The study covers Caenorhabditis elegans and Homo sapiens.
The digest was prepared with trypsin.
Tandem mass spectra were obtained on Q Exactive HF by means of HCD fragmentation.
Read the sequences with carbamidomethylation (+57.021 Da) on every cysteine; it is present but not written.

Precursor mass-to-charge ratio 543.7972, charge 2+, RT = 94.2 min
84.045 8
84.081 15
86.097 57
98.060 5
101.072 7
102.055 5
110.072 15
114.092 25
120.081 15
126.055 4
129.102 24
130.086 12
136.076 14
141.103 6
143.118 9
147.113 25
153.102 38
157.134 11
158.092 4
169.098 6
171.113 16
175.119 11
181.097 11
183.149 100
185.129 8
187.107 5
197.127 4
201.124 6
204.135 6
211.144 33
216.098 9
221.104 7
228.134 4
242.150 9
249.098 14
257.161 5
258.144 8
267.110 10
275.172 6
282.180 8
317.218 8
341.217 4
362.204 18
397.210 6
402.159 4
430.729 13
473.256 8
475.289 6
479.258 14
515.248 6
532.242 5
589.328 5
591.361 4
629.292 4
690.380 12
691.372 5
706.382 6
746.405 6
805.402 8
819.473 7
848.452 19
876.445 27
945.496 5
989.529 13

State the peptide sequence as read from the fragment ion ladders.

Precursor at m/z 543.7972 and 2+, hence neutral mass 1085.580 Da.

The y series goes from the C-terminus, and its starting value is water plus a proton (19.018):
y1 147.113: +128.095 = K
y2 275.172: +128.059 = Q
y3 362.204: +87.032 = S
y4 475.289: +113.085 = L/I
y5 589.328: +114.039 = N
y6 690.380: +101.052 = T
y7 805.402: +115.022 = D
y8 876.445: +71.043 = A
y9 989.529: +113.084 = L/I
The last y ion falls 97.06 short of MH+, which corresponds to P

Beginning at a proton (1.007), read the b ions from the N-terminus:
b2 211.144: +210.137 = maybe L/I + P; order not shown
b3 282.180: +71.036 = A
b4 397.210: +115.030 = D

Matched peptide: PLADTNLSQK. Calculated mass: 1085.572 Da. The mass differences alone cannot distinguish L from I.

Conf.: 90%
Fragment assignments: 183.15 -> a2, 86.10 -> L/I immonium, 211.14 -> b2, 876.45 -> y8, 147.11 -> y1, 129.10 -> y1-H2O, 362.20 -> y3, 84.08 -> K-NH3 immonium, 989.53 -> y9, 130.09 -> y1-NH3, 690.38 -> y6, 157.13 -> int LA-CO, 216.10 -> int TN, 258.14 -> y2-NH3, 282.18 -> b3, 84.05 -> Q-NH3 immonium, 185.13 -> int LA, 805.40 -> y7, 101.07 -> Q immonium, 275.17 -> y2, 475.29 -> y4, 397.21 -> b4, 201.12 -> int LS, 257.16 -> y2-H2O, 589.33 -> y5, 228.13 -> int NL